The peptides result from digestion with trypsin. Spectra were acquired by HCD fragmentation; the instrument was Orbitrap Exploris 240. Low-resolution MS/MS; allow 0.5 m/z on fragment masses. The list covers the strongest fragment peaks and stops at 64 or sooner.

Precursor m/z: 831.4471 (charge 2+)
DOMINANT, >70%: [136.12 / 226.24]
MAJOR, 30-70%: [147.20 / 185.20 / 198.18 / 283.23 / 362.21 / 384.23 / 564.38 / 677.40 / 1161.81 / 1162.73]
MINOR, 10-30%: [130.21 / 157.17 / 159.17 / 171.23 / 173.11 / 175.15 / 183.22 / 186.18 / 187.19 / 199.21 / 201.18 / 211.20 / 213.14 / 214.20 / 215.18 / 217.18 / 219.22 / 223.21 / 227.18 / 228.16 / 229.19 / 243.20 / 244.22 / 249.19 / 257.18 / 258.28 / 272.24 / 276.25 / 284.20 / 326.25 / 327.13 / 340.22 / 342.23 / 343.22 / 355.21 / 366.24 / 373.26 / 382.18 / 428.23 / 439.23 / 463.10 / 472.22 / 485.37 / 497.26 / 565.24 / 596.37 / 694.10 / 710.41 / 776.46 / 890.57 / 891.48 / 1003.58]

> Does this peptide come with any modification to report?
No, nothing to report.

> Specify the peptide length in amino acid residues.
16 residues in total.

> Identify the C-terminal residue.
Lysine, symbol K.

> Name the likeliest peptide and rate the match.
AGFPQGTINVITTSQK - confident

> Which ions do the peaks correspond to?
{"y1": 147.20, "y3": 362.21, "y5": 564.38, "y6": 677.40, "y7": 776.46, "y8": 890.57, "y9": 1003.58, "y11": 1161.81, "y13++": 694.10, "b3": 276.25, "b4": 373.26, "y2-H2O": 257.18, "b4-H2O": 355.21, "b3-H2O or y2-NH3": 258.28, "y5 isotope": 565.24, "y11 isotope": 1162.73}

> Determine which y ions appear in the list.
y1, y3, y5, y6, y7, y8, y9, y11 and y13.